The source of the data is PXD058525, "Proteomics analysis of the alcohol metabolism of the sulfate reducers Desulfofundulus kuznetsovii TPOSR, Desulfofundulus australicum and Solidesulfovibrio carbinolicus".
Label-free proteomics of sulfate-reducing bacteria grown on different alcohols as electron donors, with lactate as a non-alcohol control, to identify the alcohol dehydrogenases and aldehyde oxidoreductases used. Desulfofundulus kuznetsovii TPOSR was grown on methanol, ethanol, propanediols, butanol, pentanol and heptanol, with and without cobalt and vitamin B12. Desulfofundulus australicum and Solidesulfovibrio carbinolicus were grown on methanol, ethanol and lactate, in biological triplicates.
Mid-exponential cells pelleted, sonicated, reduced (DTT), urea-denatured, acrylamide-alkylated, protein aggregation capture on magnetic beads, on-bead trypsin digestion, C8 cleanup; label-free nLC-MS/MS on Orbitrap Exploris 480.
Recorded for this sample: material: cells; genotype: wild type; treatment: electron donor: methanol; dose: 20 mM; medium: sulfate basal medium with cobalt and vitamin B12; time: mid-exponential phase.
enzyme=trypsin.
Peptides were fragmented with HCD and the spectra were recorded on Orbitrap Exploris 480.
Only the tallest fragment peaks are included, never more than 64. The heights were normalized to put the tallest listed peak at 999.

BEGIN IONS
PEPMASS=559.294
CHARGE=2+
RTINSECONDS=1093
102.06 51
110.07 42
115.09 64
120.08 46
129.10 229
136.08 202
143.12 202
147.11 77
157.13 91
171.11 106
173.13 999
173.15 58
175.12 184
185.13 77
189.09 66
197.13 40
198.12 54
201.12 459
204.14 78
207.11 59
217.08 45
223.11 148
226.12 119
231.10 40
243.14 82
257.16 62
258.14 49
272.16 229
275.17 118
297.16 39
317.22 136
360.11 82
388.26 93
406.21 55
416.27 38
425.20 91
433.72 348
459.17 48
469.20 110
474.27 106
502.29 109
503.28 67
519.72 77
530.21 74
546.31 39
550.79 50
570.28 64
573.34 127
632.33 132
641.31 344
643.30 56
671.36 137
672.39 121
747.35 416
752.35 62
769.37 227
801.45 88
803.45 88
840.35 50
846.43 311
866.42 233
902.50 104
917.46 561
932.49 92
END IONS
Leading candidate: SLAVDEDIQK - firm, 99%
PTMs: none
Monoisotopic mass: 1116.5663 Da
Explained intensity: 51%
Bonds covered: 8 of 9
Measured neutral mass: 1116.573 Da
Peak annotations:
102.06	Imm-E
129.10	y_1-H2O
143.12	int. AV-CO
147.11	y_1
157.13	int. LA-CO
171.11	int. AV
173.13	a_2
185.13	int. LA
201.12	b_2
257.16	y_2-H2O
258.14	y_2-NH3
272.16	b_3
275.17	y_2
360.11	int. DED
388.26	y_3
459.17	int. VDED
503.28	y_4
550.79	prec-NH3^2
632.33	y_5
747.35	y_6
846.43	y_7
917.46	y_8
Probably mixed in: SETEVVAIDR (2+, m/z 559.79): y_1 175.12, b_2 217.08, y_4 474.27, y_5 573.34, y_7 801.45, y_8 902.50